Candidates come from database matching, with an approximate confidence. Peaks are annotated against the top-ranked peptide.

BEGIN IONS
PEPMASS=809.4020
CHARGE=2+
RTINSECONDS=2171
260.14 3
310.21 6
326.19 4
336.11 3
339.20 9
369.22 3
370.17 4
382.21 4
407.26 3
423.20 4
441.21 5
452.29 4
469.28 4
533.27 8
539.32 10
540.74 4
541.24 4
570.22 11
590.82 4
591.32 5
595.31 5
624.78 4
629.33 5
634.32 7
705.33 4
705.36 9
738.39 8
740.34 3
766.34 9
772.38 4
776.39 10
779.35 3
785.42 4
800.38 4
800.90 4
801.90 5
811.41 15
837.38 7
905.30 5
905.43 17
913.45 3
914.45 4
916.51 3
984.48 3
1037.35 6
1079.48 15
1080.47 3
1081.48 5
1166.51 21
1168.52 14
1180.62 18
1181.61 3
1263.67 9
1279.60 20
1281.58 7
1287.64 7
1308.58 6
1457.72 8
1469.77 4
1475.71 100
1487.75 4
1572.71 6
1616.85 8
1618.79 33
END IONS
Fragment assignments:
310.21,PVL internal
339.20,b4
452.29,b5
533.27,y4
539.32,b6
634.32,y5
705.36,y6
776.39,y7
800.38,precursor-H2O++
800.90,precursor-NH3++
905.43,y8
913.45,b9
984.48,b10
1079.48,y9
1166.51,y10
1279.60,y11
1457.72,y13-H2O
1475.71,y13
Potential peptides:
- AAPVLSC[+71.0371]EAATQTER 0.99
Modifications: propionamide on C7 | Calculated monoisotopic mass: 1616.7828 Da | Mass error: +4.1 ppm | Cleavages seen: 9 of 14 | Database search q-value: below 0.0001 | From protein: Endosomal transmembrane epsin interactor 1 (ENTREP1, Q15884) | Location: 286-300 | Neutral mass: 1616.789 Da | Order taken from the database: P3-V4, Q12-R15

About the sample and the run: The sample was sourced from Homo sapiens. Recorded for this sample: material: cerebral cortex; clinical group: Alzheimer disease; extract: sarkosyl-insoluble fraction. Cleavage enzyme: trypsin. The mass spectrometer was timsTOF Pro.